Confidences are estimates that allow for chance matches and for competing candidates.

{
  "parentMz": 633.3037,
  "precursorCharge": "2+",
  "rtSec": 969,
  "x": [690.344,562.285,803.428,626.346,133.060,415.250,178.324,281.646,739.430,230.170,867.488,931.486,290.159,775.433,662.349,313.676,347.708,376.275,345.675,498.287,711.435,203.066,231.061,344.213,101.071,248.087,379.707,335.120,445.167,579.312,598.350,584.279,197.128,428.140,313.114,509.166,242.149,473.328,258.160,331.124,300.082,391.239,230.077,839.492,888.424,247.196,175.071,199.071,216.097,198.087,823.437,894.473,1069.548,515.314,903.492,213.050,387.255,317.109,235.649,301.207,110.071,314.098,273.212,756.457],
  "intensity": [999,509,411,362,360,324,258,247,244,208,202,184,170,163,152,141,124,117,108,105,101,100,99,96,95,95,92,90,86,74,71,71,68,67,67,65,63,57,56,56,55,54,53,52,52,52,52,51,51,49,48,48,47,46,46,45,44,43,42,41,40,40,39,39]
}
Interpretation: (+229.16)-NAM(+15.99)QIQSDN
How sure: 0.99
Other contenders: nothing close
PTMs: a TMT 6/10/11-plex tag on the N-terminus and oxidation on M3 | Elemental formula: C47[13C]4H85N14[15N]O20S | Cleavages seen: 8 of 8 | Protein: Nebulin (Neb, A0A571BF58) | Position in protein: 1665-1673 | Species: Mus musculus | Observed mass: 1264.593 Da
Fragment assignments: y1 133.060; y2 248.087; y3 335.120; b1 344.213; b2 415.250; b3 562.285; b4 690.344; b5 803.428; b6 931.486; y2-H2O 230.077; y2-NH3 231.061; y3-H2O 317.109; y4-H2O 445.167; b3-CH4SO 498.287; b4-CH4SO 626.346; b5-CH4SO 739.430; b6-CH4SO 867.488; b8-CH4SO 1069.548; a2 387.255; a4 662.349; a5 775.433; a6 903.492; int. SD-CO 175.071; int. QS-H2O 198.087; int. SD 203.066; int. QS 216.097; int. QI 242.149; int. QSD-H2O 313.114; int. QSD 331.124; Q immonium 101.071; whole tag 230.170

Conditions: The material is from Mus musculus. Recorded for this sample: strain: C57BL/6J; material: quadriceps muscle; extract: TiO2 phosphopeptide enrichment (acetyl-lysine flow-through); sex: male; mixed groups: young, aged, aged + Corylin, pooled reference. The proteins had been digested by trypsin. The mass spectrometer was Orbitrap Fusion Lumos.